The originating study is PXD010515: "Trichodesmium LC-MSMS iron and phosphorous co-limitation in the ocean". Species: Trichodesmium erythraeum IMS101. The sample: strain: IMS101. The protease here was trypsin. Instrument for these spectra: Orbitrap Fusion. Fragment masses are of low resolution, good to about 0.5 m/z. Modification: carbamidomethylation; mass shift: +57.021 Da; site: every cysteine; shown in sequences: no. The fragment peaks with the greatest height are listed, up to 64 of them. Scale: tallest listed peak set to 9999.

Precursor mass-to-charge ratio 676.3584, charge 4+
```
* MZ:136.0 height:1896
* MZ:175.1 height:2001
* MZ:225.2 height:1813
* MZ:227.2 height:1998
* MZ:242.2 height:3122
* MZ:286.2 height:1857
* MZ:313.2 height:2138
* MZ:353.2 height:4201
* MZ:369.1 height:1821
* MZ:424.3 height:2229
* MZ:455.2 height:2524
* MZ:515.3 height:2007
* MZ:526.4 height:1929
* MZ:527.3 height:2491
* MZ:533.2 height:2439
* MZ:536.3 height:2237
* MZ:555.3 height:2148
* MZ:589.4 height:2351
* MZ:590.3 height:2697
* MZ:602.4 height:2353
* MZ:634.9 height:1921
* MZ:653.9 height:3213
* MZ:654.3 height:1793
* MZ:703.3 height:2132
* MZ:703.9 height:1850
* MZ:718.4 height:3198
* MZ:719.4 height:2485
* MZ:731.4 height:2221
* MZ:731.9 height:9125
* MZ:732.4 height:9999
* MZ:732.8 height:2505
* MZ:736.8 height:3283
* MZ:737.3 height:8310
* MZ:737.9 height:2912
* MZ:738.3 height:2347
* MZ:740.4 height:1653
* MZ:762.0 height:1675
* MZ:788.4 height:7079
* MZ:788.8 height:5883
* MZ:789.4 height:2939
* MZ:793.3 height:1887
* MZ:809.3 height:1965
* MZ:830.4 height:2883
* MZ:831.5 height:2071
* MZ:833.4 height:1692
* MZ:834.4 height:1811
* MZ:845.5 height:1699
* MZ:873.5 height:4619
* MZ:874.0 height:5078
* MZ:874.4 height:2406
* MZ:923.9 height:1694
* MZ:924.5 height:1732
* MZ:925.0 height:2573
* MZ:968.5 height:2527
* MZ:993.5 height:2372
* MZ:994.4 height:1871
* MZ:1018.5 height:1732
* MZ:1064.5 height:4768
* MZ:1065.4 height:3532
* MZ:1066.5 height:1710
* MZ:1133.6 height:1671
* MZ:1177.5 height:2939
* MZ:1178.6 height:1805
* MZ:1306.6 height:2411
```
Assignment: IQATLSNQTGILGVELACDKEGTKR
Reliability: 0.99
Formula: C113H196N34O40S
Calculated monoisotopic mass: 2701.4069 Da
Precursor mass error: -0.9 ppm
Bond coverage: 17 of 24
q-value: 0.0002
Protein's organism: Trichodesmium erythraeum
Order not shown by the fragments: I1-Q2, T4-L5, S6-Q8, E21-K24
Peak labels:
  731.9 y13++
  788.4 y14++
  1064.5 y9
  873.5 y16++
  1065.4 y9 M+1
  653.9 y11++
  718.4 y6
  242.2 b2
  1177.5 y10
  590.3 y5
  527.3 b5
  1306.6 y11
  993.5 y8
  589.4 y10++
  313.2 b3
  703.3 y12++
  175.1 y1
  994.4 y8 M+1
  286.2 y2-NH3
  225.2 b2-NH3
  1178.6 y10 M+1
  845.5 y15++
  923.9 y17++
  833.4 y7